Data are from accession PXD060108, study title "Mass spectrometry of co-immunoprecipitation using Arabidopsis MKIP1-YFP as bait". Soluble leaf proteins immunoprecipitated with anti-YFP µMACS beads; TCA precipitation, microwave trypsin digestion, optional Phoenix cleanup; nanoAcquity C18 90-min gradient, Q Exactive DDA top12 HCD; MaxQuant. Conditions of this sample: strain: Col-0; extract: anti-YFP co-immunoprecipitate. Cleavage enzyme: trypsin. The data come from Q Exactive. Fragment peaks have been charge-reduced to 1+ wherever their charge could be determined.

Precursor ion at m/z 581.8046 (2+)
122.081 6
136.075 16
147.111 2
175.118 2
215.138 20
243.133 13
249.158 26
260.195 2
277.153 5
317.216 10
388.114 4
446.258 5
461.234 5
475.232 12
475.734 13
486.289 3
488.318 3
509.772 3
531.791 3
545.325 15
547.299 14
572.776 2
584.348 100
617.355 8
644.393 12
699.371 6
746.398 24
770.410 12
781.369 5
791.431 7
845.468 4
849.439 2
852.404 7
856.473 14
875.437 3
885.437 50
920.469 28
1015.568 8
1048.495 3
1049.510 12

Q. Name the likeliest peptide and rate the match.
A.
1) LEEM[Oxidation]VVEGLK (confident)

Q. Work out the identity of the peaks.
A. y(1) +K at 147.111 | y(2) +L at 260.195 | y(3) +G at 317.216 | y(4) +E at 446.258 | y(5) +V at 545.325 | y(6) +V at 644.393 | y(7) +M[Oxidation] at 791.431 | y(8) +E at 920.469 | y(9) +E at 1049.510 | b(2) +LE at 243.133 | y(8)-64 at 856.473 | a(2) at 215.138

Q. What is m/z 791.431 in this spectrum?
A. The signal at m/z 791.431 is annotated y(7): the last 7 residues (MVVEGLK), charge 1+.

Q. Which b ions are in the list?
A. b2.